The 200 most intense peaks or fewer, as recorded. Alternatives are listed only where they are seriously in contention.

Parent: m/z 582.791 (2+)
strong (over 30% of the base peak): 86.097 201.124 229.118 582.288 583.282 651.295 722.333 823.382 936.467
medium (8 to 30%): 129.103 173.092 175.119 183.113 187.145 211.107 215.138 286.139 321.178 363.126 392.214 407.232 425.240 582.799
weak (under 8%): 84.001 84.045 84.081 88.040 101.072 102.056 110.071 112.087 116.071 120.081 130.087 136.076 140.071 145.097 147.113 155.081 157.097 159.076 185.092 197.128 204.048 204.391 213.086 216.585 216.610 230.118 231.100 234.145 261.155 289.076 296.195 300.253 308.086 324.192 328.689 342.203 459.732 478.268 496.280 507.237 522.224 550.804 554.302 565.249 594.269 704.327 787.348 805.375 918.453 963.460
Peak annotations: 147.11 (y1+), 234.15 (y2+), 321.18 (y3+), 392.21 (y4+), 507.24 (y5+), 594.27 (y6+), 651.30 (y7+), 722.33 (y8+), 823.38 (y9+), 936.47 (y10+), 229.12 (b2+), 342.20 (b3+), 129.10 (y1-H2O+), 130.09 (y1-NH3+), 704.33 (y8-H2O+), 805.38 (y9-H2O+), 918.45 (y10-H2O+), 459.73 (y10-H2O++), 211.11 (b2-H2O+), 324.19 (b3-H2O+), 425.24 (b4-H2O+), 496.28 (b5-H2O+), 102.06 (a1+), 201.12 (a2+), 145.10 (int. TA-CO), 155.08 (int. TA-H2O), 159.08 (int. AS), 173.09 (int. TA), 187.15 (int. IT-CO), 197.13 (int. IT-H2O), 215.14 (int. IT), 84.05 (E-H2O immonium), 84.08 (K-NH3 immonium), 86.10 (L/I immonium), 88.04 (D immonium)
Shortlist:
* EVITAGSDASSK (99%)
Elemental formula: C47H81N13O21
Calculated monoisotopic mass: 1163.5670 Da
Cleavages seen: 10 of 11
Source protein: Bifunctional heparan sulfate N-deacetylase/N-sulfotransferase 1 (NDST1, P52848)
Residues the ladder does not order: E1-V2

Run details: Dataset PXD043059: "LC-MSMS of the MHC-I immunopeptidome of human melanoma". The sample was sourced from Homo sapiens. The spectra come from peptides that were not subjected to protease digestion. MS used: orbitrap.